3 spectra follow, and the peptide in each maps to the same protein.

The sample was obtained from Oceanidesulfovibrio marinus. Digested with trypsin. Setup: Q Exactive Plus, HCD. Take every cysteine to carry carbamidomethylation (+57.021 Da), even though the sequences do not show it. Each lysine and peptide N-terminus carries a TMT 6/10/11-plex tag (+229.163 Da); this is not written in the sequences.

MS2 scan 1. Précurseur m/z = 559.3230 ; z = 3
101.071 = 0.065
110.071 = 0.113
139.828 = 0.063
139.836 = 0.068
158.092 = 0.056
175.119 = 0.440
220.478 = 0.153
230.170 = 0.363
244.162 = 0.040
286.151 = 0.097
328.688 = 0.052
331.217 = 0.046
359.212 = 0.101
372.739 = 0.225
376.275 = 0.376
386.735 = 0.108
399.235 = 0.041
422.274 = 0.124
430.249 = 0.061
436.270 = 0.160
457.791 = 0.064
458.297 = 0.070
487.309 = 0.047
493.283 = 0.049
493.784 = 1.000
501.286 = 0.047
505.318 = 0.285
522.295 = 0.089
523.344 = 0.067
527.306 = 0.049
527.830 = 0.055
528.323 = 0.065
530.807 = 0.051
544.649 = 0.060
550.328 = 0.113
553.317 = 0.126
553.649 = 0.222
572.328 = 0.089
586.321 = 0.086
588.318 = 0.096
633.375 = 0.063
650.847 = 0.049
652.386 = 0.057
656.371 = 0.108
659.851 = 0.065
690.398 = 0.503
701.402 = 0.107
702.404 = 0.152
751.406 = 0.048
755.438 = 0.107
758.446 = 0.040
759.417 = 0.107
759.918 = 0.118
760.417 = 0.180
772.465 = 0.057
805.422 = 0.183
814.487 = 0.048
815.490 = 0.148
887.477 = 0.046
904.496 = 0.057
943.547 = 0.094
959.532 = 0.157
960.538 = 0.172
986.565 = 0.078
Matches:
- RTWVVDGQEK | 0.99
Fragment matches:
y1 376.275
y2 505.318
y3 633.375
y4 690.398
y5 805.422
y6 904.496
b2++ 244.162
b4 772.465
b4++ 386.735
b5++ 436.270
b6 986.565
b6++ 493.784
b7++ 522.295
b8++ 586.321
b9++ 650.847
y2-H2O 487.309
y7-H2O++ 493.283
b3-NH3 656.371
b3-NH3++ 328.688
b4-NH3 755.438
precursor-H2O+++ 553.317
precursor-NH3+++ 553.649
imm. Q 101.071
whole tag 230.170
Likely co-fragmented peptide: EAASILQR [z=2] - y1 175.119, b2 430.249, b3 501.286, b4 588.318, b5 701.402, y7 758.446, b6 814.487

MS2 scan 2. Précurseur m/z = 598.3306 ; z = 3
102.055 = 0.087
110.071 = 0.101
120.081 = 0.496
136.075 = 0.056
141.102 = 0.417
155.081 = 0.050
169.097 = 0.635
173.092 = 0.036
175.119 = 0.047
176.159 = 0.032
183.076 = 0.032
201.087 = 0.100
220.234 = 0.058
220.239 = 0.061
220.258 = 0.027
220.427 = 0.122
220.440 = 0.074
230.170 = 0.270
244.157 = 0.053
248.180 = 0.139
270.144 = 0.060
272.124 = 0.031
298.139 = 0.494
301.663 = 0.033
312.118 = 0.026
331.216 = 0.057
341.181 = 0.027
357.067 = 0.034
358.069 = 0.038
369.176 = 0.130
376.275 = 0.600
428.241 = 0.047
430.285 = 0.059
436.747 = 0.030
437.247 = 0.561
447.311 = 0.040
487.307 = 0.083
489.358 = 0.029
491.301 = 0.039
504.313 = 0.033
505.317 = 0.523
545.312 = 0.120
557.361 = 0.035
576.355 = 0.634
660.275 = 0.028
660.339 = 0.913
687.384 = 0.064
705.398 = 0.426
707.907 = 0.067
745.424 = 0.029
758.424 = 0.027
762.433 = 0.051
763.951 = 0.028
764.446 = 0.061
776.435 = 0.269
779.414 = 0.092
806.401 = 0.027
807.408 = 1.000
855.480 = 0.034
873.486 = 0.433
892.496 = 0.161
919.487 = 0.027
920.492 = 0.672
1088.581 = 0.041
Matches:
- TVDDFLPAEAEK | 0.99
Fragment matches:
y1 376.275
y2 505.317
y3 576.355
y4 705.398
y5 776.435
y6 873.486
y6++ 437.247
b1 331.216
b2 430.285
b3 545.312
b4 660.339
b5 807.408
b6 920.492
b8 1088.581
y2-H2O 487.307
y2-H2O++ 244.157
y4-H2O 687.384
y5-H2O 758.424
y6-H2O 855.480
y6-H2O++ 428.241
a5 779.414
a6 892.496
internal PA-CO 141.102
internal PA 169.097
internal AE-CO 173.092
internal AE-H2O 183.076
internal AE 201.087
internal AEA 272.124
internal PAE 298.139
internal PAEA 369.176
imm. E 102.055
imm. F 120.081
whole tag 230.170

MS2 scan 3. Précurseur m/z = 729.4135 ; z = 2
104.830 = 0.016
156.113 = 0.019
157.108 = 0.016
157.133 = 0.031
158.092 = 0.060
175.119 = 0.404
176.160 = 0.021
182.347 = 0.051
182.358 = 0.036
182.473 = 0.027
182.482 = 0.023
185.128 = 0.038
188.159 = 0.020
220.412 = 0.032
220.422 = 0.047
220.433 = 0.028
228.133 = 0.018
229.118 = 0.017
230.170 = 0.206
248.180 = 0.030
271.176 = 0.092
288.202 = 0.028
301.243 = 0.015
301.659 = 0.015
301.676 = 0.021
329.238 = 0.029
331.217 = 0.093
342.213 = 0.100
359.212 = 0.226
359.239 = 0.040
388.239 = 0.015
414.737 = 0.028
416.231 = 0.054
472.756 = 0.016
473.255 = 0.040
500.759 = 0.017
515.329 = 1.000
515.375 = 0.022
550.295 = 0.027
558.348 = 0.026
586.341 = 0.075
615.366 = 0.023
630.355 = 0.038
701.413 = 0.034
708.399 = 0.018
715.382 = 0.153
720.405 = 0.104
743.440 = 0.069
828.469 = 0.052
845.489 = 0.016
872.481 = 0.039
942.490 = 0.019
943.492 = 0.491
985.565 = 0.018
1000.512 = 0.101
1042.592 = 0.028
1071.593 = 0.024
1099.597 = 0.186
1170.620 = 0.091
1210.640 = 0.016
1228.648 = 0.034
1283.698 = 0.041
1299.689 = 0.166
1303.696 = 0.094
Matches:
- EGGLELDGVALR | 0.99
Fragment matches:
y1 175.119
y2 288.202
y3 359.239
y5 515.329
y6 630.355
y7 743.440
y8 872.481
y9 985.565
y10 1042.592
b1 359.212
b2 416.231
b3 473.255
b4 586.341
b5 715.382
b6 828.469
b7 943.492
b8 1000.512
b10 1170.620
b11 1283.698
y1-H2O 157.108
y1-NH3 158.092
y2-NH3 271.176
y3-NH3 342.213
a1 331.217
a2 388.239
a4 558.348
precursor-H2O++ 720.405
internal AL-CO 157.133
internal AL 185.128
internal GGL 228.133
internal LD 229.118
whole tag 230.170

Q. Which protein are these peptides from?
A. IMP cyclohydrolase (DQK91_04830, A0A6P1ZNU9).

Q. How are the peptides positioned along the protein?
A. RTWVVDGQEK (34-43), EGGLELDGVALR (62-73), TVDDFLPAEAEK (242-253).

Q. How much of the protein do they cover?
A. 8%, that is 34 of 426 residues.